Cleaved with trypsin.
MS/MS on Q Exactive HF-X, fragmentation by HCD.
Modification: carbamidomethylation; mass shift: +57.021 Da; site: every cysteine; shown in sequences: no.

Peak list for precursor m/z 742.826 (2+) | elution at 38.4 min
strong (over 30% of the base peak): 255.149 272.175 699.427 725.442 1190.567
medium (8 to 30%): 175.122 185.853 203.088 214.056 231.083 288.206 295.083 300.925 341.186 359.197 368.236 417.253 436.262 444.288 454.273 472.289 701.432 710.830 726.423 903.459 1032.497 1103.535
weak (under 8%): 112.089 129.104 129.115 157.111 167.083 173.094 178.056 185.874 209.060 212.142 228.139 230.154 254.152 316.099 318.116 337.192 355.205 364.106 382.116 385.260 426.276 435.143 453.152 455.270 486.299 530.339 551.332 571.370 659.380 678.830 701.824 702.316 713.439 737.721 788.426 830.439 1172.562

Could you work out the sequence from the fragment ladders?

The precursor sits at m/z 742.826 with charge 2+, so the neutral mass is 1483.637 Da.

y series read C-terminus first; origin at water plus a proton (19.018):
y1 175.122: +156.104 = R
y2 288.206: +113.084 = L/I
y3 417.253: +129.047 = E
y4 530.339: +113.086 = L/I
y5 659.380: +129.041 = E
y6 788.426: +129.046 = E
y7 903.459: +115.033 = D
y8 1032.497: +129.038 = E
y9 1103.535: +71.038 = A
y10 1190.567: +87.032 = S
Gap between the last y ion and the whole peptide (MH+): 294.08 = a gap consistent with M(+15.99) + M(+15.99)

The b ions, taken from the N-terminus, build up from a proton (1.007):
b2 295.083: +294.076 = a gap consistent with M(+15.99) + M(+15.99)
b3 382.116: +87.033 = S
b4 453.152: +71.036 = A

The steps fix [294.076 Da]SAEDEELELR, where a mass stands for residues that they leave open. Read L as L or I.

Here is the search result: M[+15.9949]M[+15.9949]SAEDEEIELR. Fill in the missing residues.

- M[+15.9949]M[+15.9949]: calculated 294.071, observed 294.076
The whole peptide comes to 1483.617 Da, against 1483.637 measured.

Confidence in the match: almost certain
Assignments: 175.122 = y1; 288.206 = y2; 417.253 = y3; 530.339 = y4; 659.380 = y5; 788.426 = y6; 903.459 = y7; 1032.497 = y8; 1103.535 = y9; 1190.567 = y10; 295.083 = b2; 382.116 = b3; 453.152 = b4; 157.111 = y1-H2O; 1172.562 = y10-H2O; 231.083 = b2-CH4SO; 318.116 = b3-CH4SO; 364.106 = b3-H2O; 435.143 = b4-H2O; 710.830 = precursor-CH4SO++; 112.089 = R-NH3 immonium; 129.115 = R immonium